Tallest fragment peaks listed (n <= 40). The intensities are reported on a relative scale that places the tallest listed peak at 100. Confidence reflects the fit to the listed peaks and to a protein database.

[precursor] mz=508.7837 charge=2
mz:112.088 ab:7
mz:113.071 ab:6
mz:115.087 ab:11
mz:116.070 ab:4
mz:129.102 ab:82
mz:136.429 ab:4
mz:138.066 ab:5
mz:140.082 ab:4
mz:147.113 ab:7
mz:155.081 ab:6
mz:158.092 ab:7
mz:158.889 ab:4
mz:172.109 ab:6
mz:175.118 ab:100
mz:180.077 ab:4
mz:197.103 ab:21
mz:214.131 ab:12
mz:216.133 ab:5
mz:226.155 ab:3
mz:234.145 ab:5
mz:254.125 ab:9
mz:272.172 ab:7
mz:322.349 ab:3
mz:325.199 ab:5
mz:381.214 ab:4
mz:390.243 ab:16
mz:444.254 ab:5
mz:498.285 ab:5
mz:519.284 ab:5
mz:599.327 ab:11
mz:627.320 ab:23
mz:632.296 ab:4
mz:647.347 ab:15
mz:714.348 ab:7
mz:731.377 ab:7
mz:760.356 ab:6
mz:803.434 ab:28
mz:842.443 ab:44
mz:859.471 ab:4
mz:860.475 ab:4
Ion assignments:
175.118 y(1) +R
390.243 y(3) +SK
519.284 y(4) +E
647.347 y(5) +Q
803.434 y(7) +GV
214.131 b(2) +GR
498.285 b(5) +GVQ
627.320 b(6) +E
714.348 b(7) +S
842.443 b(8) +K
158.092 y(1)-NH3
197.103 b(2)-NH3
254.125 b(3)-NH3
599.327 a(6)
216.133 internal-SK
112.088 imm(R-NH3)
Top candidate: GRGVQESKR (0.99)
Calculated mass: 1015.5523 Da | Intensity explained: 61% | Bonds covered: 6 of 8 | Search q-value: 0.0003 | From protein: Transport and Golgi organization protein 1 homolog (MIA3, Q5JRA6) | Measured neutral mass: 1015.553 Da

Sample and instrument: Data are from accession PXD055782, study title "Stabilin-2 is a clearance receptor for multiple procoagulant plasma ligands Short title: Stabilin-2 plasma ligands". The material is from Homo sapiens. Sample conditions: material: cultured cells incubated with human plasma; treatment: human plasma and biotin (TurboID proximity labeling); extract: streptavidin pull-down of biotinylated proteins. Peptides were produced with trypsin as the protease. The measurements used Q Exactive as the mass spectrometer and HCD for fragmentation.